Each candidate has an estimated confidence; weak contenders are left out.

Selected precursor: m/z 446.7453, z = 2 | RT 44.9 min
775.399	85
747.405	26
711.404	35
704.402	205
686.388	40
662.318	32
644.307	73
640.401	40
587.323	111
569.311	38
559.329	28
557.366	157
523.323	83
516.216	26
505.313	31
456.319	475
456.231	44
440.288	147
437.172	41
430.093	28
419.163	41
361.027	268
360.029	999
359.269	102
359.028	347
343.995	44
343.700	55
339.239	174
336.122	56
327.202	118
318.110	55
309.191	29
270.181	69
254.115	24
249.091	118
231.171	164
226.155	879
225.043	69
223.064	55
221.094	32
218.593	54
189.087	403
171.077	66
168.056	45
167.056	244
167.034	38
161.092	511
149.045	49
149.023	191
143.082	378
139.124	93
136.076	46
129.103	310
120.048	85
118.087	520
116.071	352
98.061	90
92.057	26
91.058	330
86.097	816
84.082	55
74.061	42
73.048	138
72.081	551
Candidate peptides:
* STM(ox)TPKIV, 0.99
Modifications: oxidation on M3
Monoisotopic mass: 891.4736 Da
Precursor mass error: +2.8 ppm
Cleavages seen: 6 of 7
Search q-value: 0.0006
Protein match: Transmembrane emp24 domain-containing protein 2 (TMED2, Q15363)
Residues: 99-106
Stretches of unproven order: S1-T2
Ions assigned:
imm. V 72.081
imm. T 74.061
imm. K-NH3 84.082
imm. L/I 86.097
y1+ 118.087
a2+ 161.092
b2-H2O+ 171.077
b2+ 189.087
int TM(ox)-CO 221.094
int PK 226.155
y2+ 231.171
int TM(ox) 249.091
y5-H2O++ 270.181
int TPK-H2O 309.191
b3-H2O+ 318.110
int TPK 327.202
b3+ 336.122
int PKI 339.239
y6-H2O++ 343.700
y3+ 359.269
b4-H2O+ 419.163
b4+ 437.172
int TPKI 440.288
y4+ 456.319
b5-H2O+ 516.216
y5+ 557.366
y6-CH4SO+ 640.401
b6-H2O+ 644.307
b6+ 662.318
y6-H2O+ 686.388
y6+ 704.402
b7-CH4SO+ 711.404
a7+ 747.405
b7+ 775.399

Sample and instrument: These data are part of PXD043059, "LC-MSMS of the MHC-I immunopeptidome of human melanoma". Material from Homo sapiens was analysed. Digestion protocol: none (no protease). Mass spectrometer used: orbitrap.